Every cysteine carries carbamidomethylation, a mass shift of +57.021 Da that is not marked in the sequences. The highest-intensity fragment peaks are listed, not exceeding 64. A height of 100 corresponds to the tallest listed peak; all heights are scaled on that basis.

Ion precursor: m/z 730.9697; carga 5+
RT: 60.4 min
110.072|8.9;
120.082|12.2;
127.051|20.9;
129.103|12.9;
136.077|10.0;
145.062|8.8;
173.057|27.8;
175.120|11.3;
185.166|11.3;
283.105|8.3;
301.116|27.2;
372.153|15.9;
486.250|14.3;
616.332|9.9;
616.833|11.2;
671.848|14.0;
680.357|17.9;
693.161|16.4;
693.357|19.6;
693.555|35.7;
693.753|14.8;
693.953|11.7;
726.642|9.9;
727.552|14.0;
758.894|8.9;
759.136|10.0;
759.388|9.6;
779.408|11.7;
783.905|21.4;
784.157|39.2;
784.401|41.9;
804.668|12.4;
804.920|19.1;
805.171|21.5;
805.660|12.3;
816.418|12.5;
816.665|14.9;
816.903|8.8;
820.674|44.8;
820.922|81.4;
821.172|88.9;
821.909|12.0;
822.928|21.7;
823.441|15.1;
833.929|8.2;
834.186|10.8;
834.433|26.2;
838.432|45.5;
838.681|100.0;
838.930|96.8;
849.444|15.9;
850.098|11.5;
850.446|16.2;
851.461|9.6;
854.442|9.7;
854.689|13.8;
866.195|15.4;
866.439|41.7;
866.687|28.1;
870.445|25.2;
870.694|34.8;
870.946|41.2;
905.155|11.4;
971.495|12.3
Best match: GDQAFTEREAAEIM[+15.9949]RDIGTAIQFLHSHNIAHR
Match confidence: 90%
Modifications: oxidation on M14
Chemical formula: C156H244N50O50S
Matched intensity: 19%
Bonds covered: 10 of 31
From protein: MAP kinase-activated protein kinase 3 (MAPKAPK3, Q16644)
Position in protein: 134-165
Taxon: Homo sapiens
Observed mass: 3649.812 Da
Order taken from the database: G1-D2, F5-A10, A11-I17, G18-I21, F23-L24, S26-H31
Fragment annotation: 175.12 = y1 +R, 834.43 = y7, 971.50 = y8 +H, 486.25 = y8 2+, 616.33 = y10 2+ +FL, 680.36 = y11 2+ +Q, 851.46 = y15 2+, 849.44 = y22 3+, 173.06 = b2 +GD, 301.12 = b3 +Q, 372.15 = b4 +A, 816.42 = y7-H2O, 671.85 = y11-NH3 2+, 283.11 = b3-H2O, 145.06 = a2, 727.55 = precursor-NH3 5+, 110.07 = Imm-H, 120.08 = Imm-F, 616.83 = y10 2+ isotope

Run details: Species: Homo sapiens. The protease used was trypsin. The experiment used HCD for fragmentation.